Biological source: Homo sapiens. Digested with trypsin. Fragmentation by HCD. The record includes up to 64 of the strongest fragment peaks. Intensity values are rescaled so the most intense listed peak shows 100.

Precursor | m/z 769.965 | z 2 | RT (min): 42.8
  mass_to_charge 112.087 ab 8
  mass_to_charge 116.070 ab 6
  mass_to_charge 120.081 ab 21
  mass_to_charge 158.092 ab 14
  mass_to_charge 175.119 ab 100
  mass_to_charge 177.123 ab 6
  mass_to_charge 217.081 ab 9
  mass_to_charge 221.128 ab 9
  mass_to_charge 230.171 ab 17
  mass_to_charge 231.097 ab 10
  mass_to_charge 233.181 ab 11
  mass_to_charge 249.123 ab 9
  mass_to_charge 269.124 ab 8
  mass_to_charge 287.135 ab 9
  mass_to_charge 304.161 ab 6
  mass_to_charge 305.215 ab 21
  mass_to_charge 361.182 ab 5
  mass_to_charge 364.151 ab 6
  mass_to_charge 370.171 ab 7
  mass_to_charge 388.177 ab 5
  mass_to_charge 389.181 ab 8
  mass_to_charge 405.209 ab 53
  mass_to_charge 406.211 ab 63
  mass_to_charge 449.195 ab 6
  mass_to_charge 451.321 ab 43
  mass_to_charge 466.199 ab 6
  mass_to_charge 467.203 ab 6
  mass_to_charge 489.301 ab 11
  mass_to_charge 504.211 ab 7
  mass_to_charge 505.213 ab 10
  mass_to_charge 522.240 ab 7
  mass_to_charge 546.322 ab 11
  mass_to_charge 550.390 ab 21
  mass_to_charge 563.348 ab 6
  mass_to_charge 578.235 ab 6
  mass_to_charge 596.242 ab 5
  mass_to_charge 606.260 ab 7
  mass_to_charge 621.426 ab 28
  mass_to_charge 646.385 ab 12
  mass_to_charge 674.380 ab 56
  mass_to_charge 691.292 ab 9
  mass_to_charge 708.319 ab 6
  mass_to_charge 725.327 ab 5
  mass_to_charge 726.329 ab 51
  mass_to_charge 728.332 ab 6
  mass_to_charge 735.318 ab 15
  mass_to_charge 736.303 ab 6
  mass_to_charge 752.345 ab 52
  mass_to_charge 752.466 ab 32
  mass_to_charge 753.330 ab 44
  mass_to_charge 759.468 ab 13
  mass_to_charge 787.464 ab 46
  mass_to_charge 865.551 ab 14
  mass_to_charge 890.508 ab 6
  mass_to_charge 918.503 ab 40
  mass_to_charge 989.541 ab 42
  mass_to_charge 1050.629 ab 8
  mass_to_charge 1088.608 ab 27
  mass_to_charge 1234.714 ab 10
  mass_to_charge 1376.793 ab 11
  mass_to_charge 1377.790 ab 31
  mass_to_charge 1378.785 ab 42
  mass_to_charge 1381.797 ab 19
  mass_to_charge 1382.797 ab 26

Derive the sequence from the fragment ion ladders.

Taking the precursor at m/z 769.965 with its charge of 2+, we get a neutral mass of 1537.915 Da.

y-ion ladder, read starting at the C-terminus, from H2O plus a proton (19.018):
y1 451.321: +432.303 = K(+304.21)
y2 550.390: +99.069 = V
y3 621.426: +71.036 = A
y4 752.466: +131.040 = M
y5 865.551: +113.085 = L/I
y7 1050.629: +185.078 = a gap that fits A + N, or G + Q (order open)
End of the y ladder to MH+: 488.29 = a gap that fits P + S, after taking off the terminal +304.21 (order open)

b ions read from the N-terminal end; the starting point is a proton (1.007):
b2 489.301: +488.294 = a gap that fits P + S, after taking off the terminal +304.21 (order open)
b3 546.322: +57.021 = G
b4 674.380: +128.058 = Q
b5 787.464: +113.084 = L/I
b6 918.503: +131.039 = M
b7 989.541: +71.038 = A
b8 1088.608: +99.067 = V
Going from the last b ion to the whole peptide (MH+ minus water): 432.30 = K(+304.21)

That gives (488.294 Da)GQLMAVK(+304.21); these steps do not settle the rest. L = Leu or Ile.

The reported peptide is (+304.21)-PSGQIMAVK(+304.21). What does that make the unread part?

488.294 = (+304.21)-PS (calculated 488.292)
Calculated mass 1537.915 Da; observed 1537.915 Da.

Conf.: 0.99
Ion assignments:
- 451.321: y1+
- 550.390: y2+
- 621.426: y3+
- 752.466: y4+
- 865.551: y5+
- 1050.629: y7+
- 489.301: b2+
- 546.322: b3+
- 674.380: b4+
- 787.464: b5+
- 918.503: b6+
- 989.541: b7+
- 1088.608: b8+
- 646.385: a4+
- 759.468: a5+
- 890.508: a6+
- 305.215: cleaved tag